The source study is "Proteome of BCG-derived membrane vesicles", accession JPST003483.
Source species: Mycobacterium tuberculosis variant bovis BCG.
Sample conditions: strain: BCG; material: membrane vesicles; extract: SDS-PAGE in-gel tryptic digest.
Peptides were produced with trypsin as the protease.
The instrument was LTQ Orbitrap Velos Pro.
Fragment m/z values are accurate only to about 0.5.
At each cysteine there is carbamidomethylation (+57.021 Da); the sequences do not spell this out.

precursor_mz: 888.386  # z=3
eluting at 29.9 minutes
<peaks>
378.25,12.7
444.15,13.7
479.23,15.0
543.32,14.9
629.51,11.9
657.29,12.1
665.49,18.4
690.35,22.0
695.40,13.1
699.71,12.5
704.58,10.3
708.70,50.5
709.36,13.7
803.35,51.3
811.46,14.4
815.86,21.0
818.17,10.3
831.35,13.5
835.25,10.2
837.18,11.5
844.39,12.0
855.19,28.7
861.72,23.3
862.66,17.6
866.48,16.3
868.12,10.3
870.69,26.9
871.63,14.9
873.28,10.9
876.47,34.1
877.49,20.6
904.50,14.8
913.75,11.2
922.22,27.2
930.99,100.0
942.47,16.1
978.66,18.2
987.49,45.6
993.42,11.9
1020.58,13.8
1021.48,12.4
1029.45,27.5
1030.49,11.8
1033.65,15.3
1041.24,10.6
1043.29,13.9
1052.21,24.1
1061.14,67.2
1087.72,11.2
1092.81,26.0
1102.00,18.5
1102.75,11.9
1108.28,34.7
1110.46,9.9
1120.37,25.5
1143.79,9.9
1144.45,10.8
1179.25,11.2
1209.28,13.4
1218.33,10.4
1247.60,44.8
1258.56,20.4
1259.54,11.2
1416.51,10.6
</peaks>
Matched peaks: 378.25 y3, 479.23 y4, 695.40 y6, 855.19 y7, 942.47 y8, 1029.45 y9, 1144.45 y10, 1258.56 y11, 665.49 y12^2, 1416.51 y13, 708.70 y13^2, 815.86 y15^2, 930.99 y17^2, 987.49 y18^2, 1061.14 y19^2, 1110.46 y20^2, 1218.33 y22^2, 444.15 b4, 543.32 b5, 690.35 b6, 803.35 b7, 904.50 b8, 1247.60 b11, 818.17 b15^2, 861.72 b16^2, 1143.79 b21^2, 1179.25 b22^2, 876.47 a8, 1033.65 b9 or b19-H2O^2, 1030.49 y9 isotope, 1259.54 y11 isotope
Peptide matches: {"VESQVFLTEDVSANDSSCDTTACK": 0.99}
PTMs: only the fixed ones
Formula: C107H171N29O46S2
Monoisotopic mass: 2662.1374 Da
Bond coverage: 18 of 23
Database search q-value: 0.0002
Protein's organism: Mycobacterium tuberculosis
Order not fixed by the main ion series: V1-E2, S3-Q4, D10-V11, D19-T20, C23-K24